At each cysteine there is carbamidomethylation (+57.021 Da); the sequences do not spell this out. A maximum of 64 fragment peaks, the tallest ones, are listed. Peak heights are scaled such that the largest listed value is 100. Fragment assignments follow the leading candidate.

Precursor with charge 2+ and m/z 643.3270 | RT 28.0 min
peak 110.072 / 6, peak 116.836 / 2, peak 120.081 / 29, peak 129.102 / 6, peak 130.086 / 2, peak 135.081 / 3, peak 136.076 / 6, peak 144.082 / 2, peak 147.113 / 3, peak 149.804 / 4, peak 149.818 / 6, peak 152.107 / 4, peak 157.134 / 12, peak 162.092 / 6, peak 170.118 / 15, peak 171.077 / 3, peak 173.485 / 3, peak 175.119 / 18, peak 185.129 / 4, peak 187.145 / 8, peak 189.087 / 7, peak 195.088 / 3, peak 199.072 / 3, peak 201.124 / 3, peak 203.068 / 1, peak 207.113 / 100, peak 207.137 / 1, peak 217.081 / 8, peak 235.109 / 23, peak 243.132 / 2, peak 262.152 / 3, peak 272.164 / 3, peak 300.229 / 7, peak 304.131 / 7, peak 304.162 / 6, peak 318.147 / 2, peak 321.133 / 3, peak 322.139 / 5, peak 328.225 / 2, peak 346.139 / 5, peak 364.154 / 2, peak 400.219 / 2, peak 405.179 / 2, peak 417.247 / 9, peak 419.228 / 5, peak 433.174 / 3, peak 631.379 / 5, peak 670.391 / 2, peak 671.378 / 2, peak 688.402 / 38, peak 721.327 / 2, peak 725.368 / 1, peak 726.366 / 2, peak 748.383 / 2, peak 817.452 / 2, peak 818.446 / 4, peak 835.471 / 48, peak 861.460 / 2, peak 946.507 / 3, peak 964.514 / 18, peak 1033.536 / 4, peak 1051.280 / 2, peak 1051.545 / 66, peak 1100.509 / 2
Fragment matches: immonium F at 120.081, y1 at 175.119, int. SE-CO at 189.087, int. SE-H2O at 199.072, a2 at 207.113, int. SE at 217.081, b2 at 235.109, int. K(+86.04)L-CO at 300.229, b3-H2O at 304.131, y2 at 304.162, b3 at 322.139, int. K(+86.04)L at 328.225, int. FSE-H2O at 346.139, int. FSE at 364.154, y3-NH3 at 400.219, y3 at 417.247, int. FGK(+86.04) at 419.228, b4-H2O at 433.174, y4 at 631.379, y5-H2O at 670.391, y5-NH3 at 671.378, y5 at 688.402, y6-H2O at 817.452, y6-NH3 at 818.446, y6 at 835.471, y7-H2O at 946.507, y7 at 964.514, y8-H2O at 1033.536, y8 at 1051.545
Interpretation: SFSEFGK(+86.04)LER
How sure: good, 90%
Modified residues: hydroxyisobutyrylation on K7 | Theoretical neutral mass: 1284.6350 Da | Precursor mass error: +3.4 ppm | Source protein: Heterogeneous nuclear ribonucleoprotein Q (Hnrnpr, Q8VHM5) | Residues: 360-369 | Organism: Mus musculus | Observed mass: 1284.639 Da

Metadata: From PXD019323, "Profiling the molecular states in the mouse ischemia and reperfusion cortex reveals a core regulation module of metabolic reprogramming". Sample from Mus musculus. The protease used was trypsin. Acquired on Q Exactive Plus with HCD.